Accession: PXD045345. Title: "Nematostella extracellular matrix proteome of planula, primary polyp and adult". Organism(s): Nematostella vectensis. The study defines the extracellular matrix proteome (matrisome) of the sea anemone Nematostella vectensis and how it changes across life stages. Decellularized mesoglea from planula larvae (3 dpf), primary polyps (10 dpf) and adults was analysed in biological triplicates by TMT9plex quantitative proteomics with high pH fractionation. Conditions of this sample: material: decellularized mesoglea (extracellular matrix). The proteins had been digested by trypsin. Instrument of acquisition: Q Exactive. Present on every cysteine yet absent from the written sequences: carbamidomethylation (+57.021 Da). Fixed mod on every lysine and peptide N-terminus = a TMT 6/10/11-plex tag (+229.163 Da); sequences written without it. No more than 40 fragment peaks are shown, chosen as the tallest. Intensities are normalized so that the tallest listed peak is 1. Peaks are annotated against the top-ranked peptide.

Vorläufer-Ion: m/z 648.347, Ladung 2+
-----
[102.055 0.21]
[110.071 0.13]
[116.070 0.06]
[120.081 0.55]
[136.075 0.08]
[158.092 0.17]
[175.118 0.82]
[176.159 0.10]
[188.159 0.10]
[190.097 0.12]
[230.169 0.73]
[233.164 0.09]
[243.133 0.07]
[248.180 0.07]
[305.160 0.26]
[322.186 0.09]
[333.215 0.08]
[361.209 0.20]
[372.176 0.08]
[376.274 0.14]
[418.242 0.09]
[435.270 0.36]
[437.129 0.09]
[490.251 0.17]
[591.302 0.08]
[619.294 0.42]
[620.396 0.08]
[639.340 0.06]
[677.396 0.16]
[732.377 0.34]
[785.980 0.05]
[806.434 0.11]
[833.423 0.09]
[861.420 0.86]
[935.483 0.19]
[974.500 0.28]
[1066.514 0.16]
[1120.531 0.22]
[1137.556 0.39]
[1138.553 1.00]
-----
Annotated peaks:
175.12: y1
322.19: y2
435.27: y3
677.40: y5
806.43: y6
935.48: y7
361.21: b1
490.25: b2
619.29: b3
732.38: b4
861.42: b5
974.50: b6
158.09: y1-NH3
305.16: y2-NH3
418.24: y3-NH3
333.22: a1
591.30: a3
833.42: a5
639.34: prec-H2O^2
243.13: internal EL
372.18: internal EEL
102.06: immonium E
120.08: immonium F
230.17: cleaved tag
Peptide: MEELQ[+0.9840]LFR
How sure: confident, 99%
Molecular formula: C55[13C]4H95N12[15N]O17S; Calculated monoisotopic mass: 1294.6794 Da; Explained intensity: 69%; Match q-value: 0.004; From protein: vesicle-fusing ATPase (NEMVEDRAFT_v1g190325, A7SJ61); Organism: Nematostella vectensis; Observed mass: 1294.679 Da; Order not fixed by the main ion series: none